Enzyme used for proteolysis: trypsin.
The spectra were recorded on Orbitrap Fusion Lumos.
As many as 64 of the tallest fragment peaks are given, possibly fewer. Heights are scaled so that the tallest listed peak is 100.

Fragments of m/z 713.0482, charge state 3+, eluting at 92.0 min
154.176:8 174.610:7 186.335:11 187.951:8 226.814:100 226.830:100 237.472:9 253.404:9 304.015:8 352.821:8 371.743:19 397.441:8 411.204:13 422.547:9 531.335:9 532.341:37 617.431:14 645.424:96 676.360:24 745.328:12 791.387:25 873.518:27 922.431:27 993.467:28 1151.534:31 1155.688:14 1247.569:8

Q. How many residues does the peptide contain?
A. Length: 17 residues.

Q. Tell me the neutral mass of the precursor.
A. 2136.123 Da, which is the difference m/z − 1.00728 multiplied by 3.

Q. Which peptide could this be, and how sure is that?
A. (tmtpro)-LNIPMLSAAMDTVTEAR - 0.99

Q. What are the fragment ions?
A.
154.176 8 n/a
174.610 7 n/a
186.335 11 n/a
187.951 8 n/a
226.814 100 n/a
226.830 100 n/a
237.472 9 n/a
253.404 9 n/a
304.015 8 n/a
352.821 8 n/a
371.743 19 n/a
397.441 8 n/a
411.204 13 n/a
422.547 9 n/a
531.335 9 n/a
532.341 37 b(2)
617.431 14 a(3)
645.424 96 b(3)
676.360 24 y(6)
745.328 12 n/a
791.387 25 y(7)
873.518 27 b(5)
922.431 27 y(8)
993.467 28 y(9)
1151.534 31 y(11)
1155.688 14 n/a
1247.569 8 n/a

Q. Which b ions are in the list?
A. b2, b3 and b5.